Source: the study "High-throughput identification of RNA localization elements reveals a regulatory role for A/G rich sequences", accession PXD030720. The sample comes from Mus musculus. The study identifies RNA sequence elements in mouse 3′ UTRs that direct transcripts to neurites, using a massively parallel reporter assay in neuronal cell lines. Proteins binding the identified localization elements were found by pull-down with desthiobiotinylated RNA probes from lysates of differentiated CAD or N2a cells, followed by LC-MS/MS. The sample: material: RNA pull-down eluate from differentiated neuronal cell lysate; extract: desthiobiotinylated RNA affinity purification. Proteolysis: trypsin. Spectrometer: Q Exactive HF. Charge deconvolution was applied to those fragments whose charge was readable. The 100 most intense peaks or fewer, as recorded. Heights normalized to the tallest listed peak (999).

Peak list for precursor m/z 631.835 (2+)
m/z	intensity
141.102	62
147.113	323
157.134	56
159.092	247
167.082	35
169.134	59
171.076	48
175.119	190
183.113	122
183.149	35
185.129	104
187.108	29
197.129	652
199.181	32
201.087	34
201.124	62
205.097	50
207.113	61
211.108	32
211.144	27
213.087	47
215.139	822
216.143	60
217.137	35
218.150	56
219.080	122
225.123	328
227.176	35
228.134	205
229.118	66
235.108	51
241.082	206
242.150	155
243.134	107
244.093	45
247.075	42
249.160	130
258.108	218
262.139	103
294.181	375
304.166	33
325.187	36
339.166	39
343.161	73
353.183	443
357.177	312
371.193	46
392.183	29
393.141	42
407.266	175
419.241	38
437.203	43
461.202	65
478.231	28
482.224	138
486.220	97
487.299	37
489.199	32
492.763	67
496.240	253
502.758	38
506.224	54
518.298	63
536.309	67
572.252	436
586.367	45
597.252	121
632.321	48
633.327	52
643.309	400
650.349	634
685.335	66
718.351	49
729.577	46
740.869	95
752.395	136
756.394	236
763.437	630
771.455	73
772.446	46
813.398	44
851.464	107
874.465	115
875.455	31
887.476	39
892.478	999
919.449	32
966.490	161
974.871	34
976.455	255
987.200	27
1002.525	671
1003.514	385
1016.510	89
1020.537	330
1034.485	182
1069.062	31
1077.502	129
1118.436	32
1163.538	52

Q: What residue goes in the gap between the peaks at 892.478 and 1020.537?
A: The spacing of 128.059 matches glutamine (Q), whose residue mass is 128.059.

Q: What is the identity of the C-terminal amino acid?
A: Lysine, K.

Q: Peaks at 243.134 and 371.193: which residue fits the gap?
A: Peak-to-peak difference 128.059; matches glutamine (Q), residue mass 128.059.

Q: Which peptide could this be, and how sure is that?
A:
- ELQELNELFK (99%)

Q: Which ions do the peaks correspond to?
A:
147.113: y1
215.139: a2
216.143: a2 13C
225.123: b2-18
228.134: LN internal
242.150: LQ internal
243.134: b2
244.093: NE internal
258.108: QE internal
294.181: y2
339.166: ELN-18 internal
353.183: b3-18
357.177: ELN internal
371.193: b3
407.266: y3
482.224: b4-18
486.220: ELNE internal
518.298: y4-18
536.309: y4
650.349: y5
763.437: y6
874.465: y7-18
875.455: y7-17
892.478: y7
1002.525: y8-18
1003.514: y8-17
1020.537: y8

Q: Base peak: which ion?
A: For m/z 892.478, the assignment is y7: the last 7 residues (ELNELFK), charge 1+.

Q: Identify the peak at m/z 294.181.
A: m/z 294.181 is due to y2, that is, the last 2 residues (FK), charge 1+.

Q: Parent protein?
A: Zinc finger CCCH domain-containing protein 15 (Zc3h15, Q3TIV5), residues 77 to 86.

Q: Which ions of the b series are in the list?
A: b2 and b3.